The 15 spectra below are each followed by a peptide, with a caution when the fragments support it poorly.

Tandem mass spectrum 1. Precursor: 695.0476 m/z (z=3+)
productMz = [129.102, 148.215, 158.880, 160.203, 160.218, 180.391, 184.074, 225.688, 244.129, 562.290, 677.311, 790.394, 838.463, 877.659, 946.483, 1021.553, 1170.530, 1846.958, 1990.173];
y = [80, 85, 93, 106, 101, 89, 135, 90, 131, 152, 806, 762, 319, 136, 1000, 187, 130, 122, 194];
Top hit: APLNILESISVGVLDSDNVK
Probability: 0.90
Alternatives: -
Calculated mass: 2082.1208 Da
Precursor mass error: +0.1 ppm
Protein match: Uncharacterized protein LOC113494126 isoform X1 (LOC113494126, A0A7E5VIJ3)
Measured neutral mass: 2082.121 Da
Marked peaks:
946.483	y9+
677.311	y6+
790.394	y7+
838.463	b8+
1021.553	b10-NH3+
244.129	int SVG
129.102	y1-H2O+

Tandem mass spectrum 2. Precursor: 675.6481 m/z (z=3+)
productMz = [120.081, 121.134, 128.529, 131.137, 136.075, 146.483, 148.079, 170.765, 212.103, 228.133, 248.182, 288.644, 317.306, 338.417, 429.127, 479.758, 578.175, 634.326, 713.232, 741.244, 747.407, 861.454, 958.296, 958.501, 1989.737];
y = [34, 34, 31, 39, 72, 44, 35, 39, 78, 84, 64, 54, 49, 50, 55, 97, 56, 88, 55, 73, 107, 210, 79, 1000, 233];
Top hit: TDDDMYINVPNLMENLK
Probability: 0.90
Alternatives: -
Calculated mass: 2023.9231 Da
Precursor mass error: -0.3 ppm
Protein match: Uncharacterized protein LOC113500044 (LOC113500044, A0A7E5W776)
Measured neutral mass: 2023.922 Da
Marked peaks:
958.501	y8+
861.454	y7+
747.407	y6+
479.758	y8++
634.326	y5+
228.133	int IN
212.103	int PN
741.244	b6+
136.075	imm. Y
578.175	b5+
429.127	b4-H2O+

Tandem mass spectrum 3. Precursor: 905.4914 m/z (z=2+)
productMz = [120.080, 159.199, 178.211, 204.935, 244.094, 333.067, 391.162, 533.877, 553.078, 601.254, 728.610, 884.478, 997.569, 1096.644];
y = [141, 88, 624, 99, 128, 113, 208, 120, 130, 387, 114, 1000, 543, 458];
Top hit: [Gln->pyro-Glu]-QVFQDIVLPLQELER
Probability: 0.90
Alternatives: -
Calculated mass: 1808.9672 Da
Precursor mass error: +0.6 ppm
Protein match: Delta(24)-sterol reductase (LOC113501990, A0A7E5WFF5)
Measured neutral mass: 1808.968 Da
Marked peaks:
884.478	y7+
997.569	y8+
1096.644	y9+
601.254	b5+
391.162	int FQD
120.080	imm. F
244.094	int QD

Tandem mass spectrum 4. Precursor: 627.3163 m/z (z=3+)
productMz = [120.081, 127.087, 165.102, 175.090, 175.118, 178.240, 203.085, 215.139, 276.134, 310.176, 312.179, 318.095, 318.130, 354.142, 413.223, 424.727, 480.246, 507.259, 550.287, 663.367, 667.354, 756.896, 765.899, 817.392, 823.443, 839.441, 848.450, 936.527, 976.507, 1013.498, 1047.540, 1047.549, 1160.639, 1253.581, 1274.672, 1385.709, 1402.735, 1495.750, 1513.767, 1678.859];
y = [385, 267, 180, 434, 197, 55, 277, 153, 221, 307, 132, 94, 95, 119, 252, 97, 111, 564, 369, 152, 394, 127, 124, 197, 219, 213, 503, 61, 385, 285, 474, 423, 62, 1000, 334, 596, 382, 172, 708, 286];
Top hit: AMFQQNLAQGQIHTHR
Probability: 0.99
Alternatives: -
Calculated mass: 1878.9271 Da
Precursor mass error: -0.0 ppm
Protein match: Drebrin-like protein (LOC113497588, A0A7E5VXH4)
Measured neutral mass: 1878.927 Da
Marked peaks:
1513.767	y13-NH3+
1385.709	y12-NH3+
848.450	y7+
1047.540	y9+
175.090	a2+
120.081	imm. F
976.507	y8+
1402.735	y12+
550.287	y4+
1274.672	y11+
203.085	b2+
413.223	y3+
276.134	int FQ
839.441	y14++
175.118	y1+
663.367	y5+
312.179	y2+
756.896	y13-H2O++
765.899	y13++
480.246	y8-NH3++
424.727	y7++
1160.639	y10+

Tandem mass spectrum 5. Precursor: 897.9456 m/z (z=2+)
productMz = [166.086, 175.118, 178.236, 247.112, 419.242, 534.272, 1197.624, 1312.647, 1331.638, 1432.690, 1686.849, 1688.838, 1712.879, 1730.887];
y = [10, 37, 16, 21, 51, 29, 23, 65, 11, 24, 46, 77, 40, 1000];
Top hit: VM[Oxidation]VTTGGTNLRDDIMR
Probability: 0.90
Alternatives: -
Calculated mass: 1793.8764 Da
Precursor mass error: +0.1 ppm
Measured neutral mass: 1793.877 Da
Marked peaks:
1312.647	b13-CH4SO+
419.242	y3+
175.118	y1+
534.272	y4+
1432.690	y13-NH3+
1197.624	b12-CH4SO+
247.112	b2+
1331.638	y12-NH3+

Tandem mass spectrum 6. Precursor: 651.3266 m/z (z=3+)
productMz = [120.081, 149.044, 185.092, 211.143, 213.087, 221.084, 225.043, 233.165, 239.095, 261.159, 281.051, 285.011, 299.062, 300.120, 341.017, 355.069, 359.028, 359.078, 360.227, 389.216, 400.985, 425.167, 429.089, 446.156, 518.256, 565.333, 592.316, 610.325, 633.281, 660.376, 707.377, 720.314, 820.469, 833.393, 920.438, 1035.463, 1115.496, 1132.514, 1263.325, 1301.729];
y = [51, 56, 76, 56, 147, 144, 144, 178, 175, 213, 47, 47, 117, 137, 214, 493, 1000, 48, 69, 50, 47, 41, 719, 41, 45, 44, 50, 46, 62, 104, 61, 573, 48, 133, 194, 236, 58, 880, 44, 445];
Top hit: IFVYSPLPDSLSDENQK
Probability: 0.99
Alternatives: -
Calculated mass: 1950.9575 Da
Precursor mass error: +0.3 ppm
Protein match: Cytochrome c oxidase subunit 4 (LOC113493724, A0A7E5VGR7)
Measured neutral mass: 1950.958 Da
Marked peaks:
1132.514	y10+
720.314	y6+
1035.463	y9+
261.159	b2+
920.438	y8+
233.165	a2+
213.087	int PD
300.120	int PDS
833.393	y7+
185.092	int SP
360.227	b3+
633.281	y5+
707.377	b6+
1115.496	y10-NH3+
211.143	int PL
120.081	imm. F
592.316	b5-H2O+
389.216	y3+
820.469	b7+
610.325	b5+
518.256	y4+
446.156	int SDEN

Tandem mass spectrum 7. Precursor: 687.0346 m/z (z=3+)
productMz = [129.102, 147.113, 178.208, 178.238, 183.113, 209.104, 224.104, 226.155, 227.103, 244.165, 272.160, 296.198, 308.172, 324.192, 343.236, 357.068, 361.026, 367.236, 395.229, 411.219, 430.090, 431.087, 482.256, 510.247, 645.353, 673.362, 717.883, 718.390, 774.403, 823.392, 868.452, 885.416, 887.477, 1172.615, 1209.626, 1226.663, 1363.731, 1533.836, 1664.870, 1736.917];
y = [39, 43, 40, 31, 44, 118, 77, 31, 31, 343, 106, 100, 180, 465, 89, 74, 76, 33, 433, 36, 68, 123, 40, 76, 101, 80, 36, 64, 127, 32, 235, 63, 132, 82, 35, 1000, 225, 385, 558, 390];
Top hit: [Gln->pyro-Glu]-QVIAMVAHPELIESSNLPK
Probability: 0.99
Alternatives: -
Calculated mass: 2058.0820 Da
Precursor mass error: +0.0 ppm
Protein match: alanine transaminase (LOC113498369, A0A7E5W0R8)
Measured neutral mass: 2058.082 Da
Marked peaks:
1226.663	y11+
1664.870	y15+
324.192	b3+
395.229	b4+
1533.836	y14+
244.165	y2+
868.452	y16++
1363.731	y12+
308.172	int VAH
887.477	y8+
774.403	y7+
209.104	int AH
645.353	y6+
296.198	a3+
1172.615	b11+
673.362	y12-H2O++
183.113	a2+
147.113	y1+
129.102	y1-H2O+
717.883	y13++
1209.626	y11-NH3+
367.236	a4+
226.155	y2-H2O+
227.103	int PE

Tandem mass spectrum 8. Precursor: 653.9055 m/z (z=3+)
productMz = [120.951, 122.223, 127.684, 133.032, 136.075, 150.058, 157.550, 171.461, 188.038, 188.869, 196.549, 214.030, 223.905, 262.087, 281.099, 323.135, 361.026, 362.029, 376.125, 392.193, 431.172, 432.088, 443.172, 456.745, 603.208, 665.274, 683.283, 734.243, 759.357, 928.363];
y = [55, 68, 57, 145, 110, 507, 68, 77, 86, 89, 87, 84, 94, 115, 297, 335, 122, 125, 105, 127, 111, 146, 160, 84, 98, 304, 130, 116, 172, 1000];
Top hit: EPNPMGGMGGMGGM[Oxidation]GGMGGMM
Probability: 0.25
Alternatives: EPNPMGGMGGMGGMGGM[Oxidation]GGMM (0.20); EPNPMGGMGGM[Oxidation]GGMGGMGGMM (0.10)
The fragments leave the site open.
Measured neutral mass: 1958.695 Da
Marked peaks for the leading candidate:
928.363	b10+
150.058	y1+
323.135	b3-H2O+
665.274	b7-H2O+
281.099	y2+
683.283	b7+
262.087	int GGM[Oxidation]

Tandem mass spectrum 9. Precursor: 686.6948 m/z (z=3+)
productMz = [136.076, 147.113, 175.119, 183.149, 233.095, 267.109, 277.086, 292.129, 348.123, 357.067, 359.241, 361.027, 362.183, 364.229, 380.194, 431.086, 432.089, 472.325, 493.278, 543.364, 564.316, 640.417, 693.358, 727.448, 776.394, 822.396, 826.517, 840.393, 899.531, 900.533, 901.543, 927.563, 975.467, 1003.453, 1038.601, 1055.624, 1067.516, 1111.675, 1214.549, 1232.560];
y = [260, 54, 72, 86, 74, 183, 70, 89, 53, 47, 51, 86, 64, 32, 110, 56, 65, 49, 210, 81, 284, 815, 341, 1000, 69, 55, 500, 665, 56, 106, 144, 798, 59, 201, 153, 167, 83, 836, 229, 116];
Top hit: HELLAEM[Oxidation]YQTVSPALIAR
Probability: 0.99
Alternatives: -
Calculated mass: 2057.0616 Da
Precursor mass error: +0.5 ppm
Protein match: Cullin-associated NEDD8-dissociated protein 1 (LOC113496611, A0A7E5VTL8)
Measured neutral mass: 2057.063 Da
Marked peaks:
727.448	y7+
640.417	y6+
927.563	y9+
840.393	b7+
826.517	y8+
693.358	b6+
564.316	b5+
136.076	imm. Y
1214.549	b10-H2O+
493.278	b4+
1003.453	b8+
267.109	b2+
1055.624	y10+
1038.601	y10-NH3+
1232.560	b10+
380.194	b3+
292.129	int YQ
1067.516	b9-CH4SO+
543.364	y5+
175.119	y1+
277.086	int EM[Oxidation]
776.394	b7-CH4SO+
362.183	b3-H2O+
975.467	a8+
348.123	int AEM[Oxidation]
359.241	y3+
472.325	y4+
364.229	y7++

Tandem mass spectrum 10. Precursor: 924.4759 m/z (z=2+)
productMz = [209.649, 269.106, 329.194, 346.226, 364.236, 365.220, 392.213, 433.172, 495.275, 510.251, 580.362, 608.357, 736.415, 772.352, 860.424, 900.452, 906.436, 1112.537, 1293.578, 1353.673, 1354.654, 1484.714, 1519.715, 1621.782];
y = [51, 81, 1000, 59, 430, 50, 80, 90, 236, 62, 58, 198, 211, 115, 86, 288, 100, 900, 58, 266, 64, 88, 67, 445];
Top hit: LLHMLC[Carbamidomethyl]TKFC[Carbamidomethyl]HLFK
Probability: 0.90
Alternatives: -
Calculated mass: 1846.9409 Da
Precursor mass error: -2.0 ppm
Protein match: Uncharacterized protein LOC113497327 (LOC113497327, A0A7E5VWD0)
Measured neutral mass: 1846.937 Da
Marked peaks:
1621.782	y12+
364.236	b3+
1353.673	y10+
495.275	b4+
608.357	b5+
1484.714	y11+
346.226	b3-H2O+
580.362	a5+

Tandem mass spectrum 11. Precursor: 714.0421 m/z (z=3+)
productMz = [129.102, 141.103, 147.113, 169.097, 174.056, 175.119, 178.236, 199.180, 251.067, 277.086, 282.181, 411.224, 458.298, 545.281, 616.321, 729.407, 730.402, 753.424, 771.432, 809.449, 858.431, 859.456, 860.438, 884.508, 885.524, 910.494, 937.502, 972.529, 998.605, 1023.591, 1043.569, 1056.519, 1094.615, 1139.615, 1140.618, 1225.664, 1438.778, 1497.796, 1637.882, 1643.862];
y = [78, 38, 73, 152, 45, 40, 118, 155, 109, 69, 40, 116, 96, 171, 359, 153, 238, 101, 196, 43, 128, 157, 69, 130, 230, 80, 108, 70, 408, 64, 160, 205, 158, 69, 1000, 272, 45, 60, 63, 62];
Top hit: ILM[Oxidation]EAQNVMALTHVDTPLK
Probability: 0.99
Alternatives: -
Calculated mass: 2139.1068 Da
Precursor mass error: -1.1 ppm
Measured neutral mass: 2139.104 Da
Marked peaks:
1225.664	y11+
1094.615	y10+
199.180	a2+
458.298	y4+
910.494	y8+
129.102	y1-H2O+
147.113	y1+
1023.591	y9+
1637.882	y15+
1438.778	y13+
809.449	y7+

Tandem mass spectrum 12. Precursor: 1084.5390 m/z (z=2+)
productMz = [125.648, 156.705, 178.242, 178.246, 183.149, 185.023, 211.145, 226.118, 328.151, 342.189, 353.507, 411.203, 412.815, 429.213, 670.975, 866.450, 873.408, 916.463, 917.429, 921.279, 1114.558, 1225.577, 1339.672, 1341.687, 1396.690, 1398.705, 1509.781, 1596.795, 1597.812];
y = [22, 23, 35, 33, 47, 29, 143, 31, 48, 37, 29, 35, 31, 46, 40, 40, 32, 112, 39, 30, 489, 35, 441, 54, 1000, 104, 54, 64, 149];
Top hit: TEPLMSLGPQPTPEMEAIAR
Probability: 0.90
Alternatives: -
Calculated mass: 2167.0653 Da
Precursor mass error: -0.9 ppm
Protein match: Epidermal growth factor receptor substrate 15-like 1 (LOC113501223, A0A7E5WBN4)
Measured neutral mass: 2167.063 Da
Marked peaks:
1396.690	y13+
1114.558	y10+
1339.672	y12+
211.145	int PL
916.463	y8+
1596.795	y15+
1509.781	y14+
328.151	b3+
183.149	int PL-CO
226.118	int PQ

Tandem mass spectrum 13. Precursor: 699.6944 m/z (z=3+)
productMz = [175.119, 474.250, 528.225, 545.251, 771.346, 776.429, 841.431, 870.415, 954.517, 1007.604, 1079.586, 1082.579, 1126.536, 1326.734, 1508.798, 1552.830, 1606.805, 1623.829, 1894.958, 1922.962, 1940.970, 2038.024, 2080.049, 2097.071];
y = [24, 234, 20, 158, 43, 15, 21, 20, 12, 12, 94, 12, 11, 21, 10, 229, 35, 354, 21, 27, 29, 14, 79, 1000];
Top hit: RAMADPEVQQILRDPAMR
Probability: 0.90
Alternatives: -
Calculated mass: 2096.0619 Da
Precursor mass error: -0.3 ppm
Measured neutral mass: 2096.061 Da
Marked peaks:
2097.071	prec+
1623.829	b14+
474.250	y4+
1552.830	y13+
545.251	b5+
771.346	b7+
1606.805	b14-NH3+
1940.970	y17+
1922.962	b17+
175.119	y1+
841.431	y7-NH3+
1326.734	y11+
1894.958	a17+
528.225	b5-NH3+
870.415	b8+
954.517	y8-NH3+
1082.579	y9-NH3+
1126.536	b10+
1508.798	b13+

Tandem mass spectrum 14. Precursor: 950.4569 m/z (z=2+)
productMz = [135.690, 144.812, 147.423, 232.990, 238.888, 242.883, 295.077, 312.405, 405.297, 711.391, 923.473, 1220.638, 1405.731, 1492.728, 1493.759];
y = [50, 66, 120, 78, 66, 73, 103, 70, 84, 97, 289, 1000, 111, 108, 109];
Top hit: M[Oxidation]M[Oxidation]ISGGAPLSPDTHAQVR
Probability: 0.90
Alternatives: -
Calculated mass: 1898.8979 Da
Precursor mass error: +0.7 ppm
Protein match: long-chain-fatty-acid--CoA ligase (LOC113493061, A0A7E5VEC6)
Measured neutral mass: 1898.899 Da
Marked peaks:
1220.638	y11+
923.473	y8+
1405.731	y14+
1492.728	y15+
295.077	b2+
711.391	y6+

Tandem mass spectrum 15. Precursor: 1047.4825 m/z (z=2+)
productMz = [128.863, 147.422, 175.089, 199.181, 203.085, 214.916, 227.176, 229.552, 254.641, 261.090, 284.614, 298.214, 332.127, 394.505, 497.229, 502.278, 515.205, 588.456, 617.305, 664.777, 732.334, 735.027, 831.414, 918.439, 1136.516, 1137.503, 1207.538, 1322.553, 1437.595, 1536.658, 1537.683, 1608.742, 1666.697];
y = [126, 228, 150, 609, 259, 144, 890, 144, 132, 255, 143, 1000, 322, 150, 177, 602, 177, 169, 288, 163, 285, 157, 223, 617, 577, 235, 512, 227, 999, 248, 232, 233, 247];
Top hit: IIAMEVDDASMSVDDHFAK
Probability: 0.99
Alternatives: -
Calculated mass: 2092.9445 Da
Precursor mass error: +2.8 ppm
Measured neutral mass: 2092.950 Da
Marked peaks:
298.214	b3+
1437.595	y13+
227.176	b2+
918.439	y8+
199.181	a2+
502.278	y4+
1136.516	y10+
1207.538	y11+
332.127	int AME
617.305	y5+
732.334	y6+
203.085	int AM
261.090	int ME
1536.658	y14+
1322.553	y12+
831.414	y7+
175.089	int AM-CO

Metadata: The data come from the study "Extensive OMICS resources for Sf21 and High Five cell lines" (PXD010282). Organisms in this study: Spodoptera frugiperda and Trichoplusia ni. Protein digestion was performed with trypsin. Fragments with a clear isotope pattern were recalculated as singly charged ions.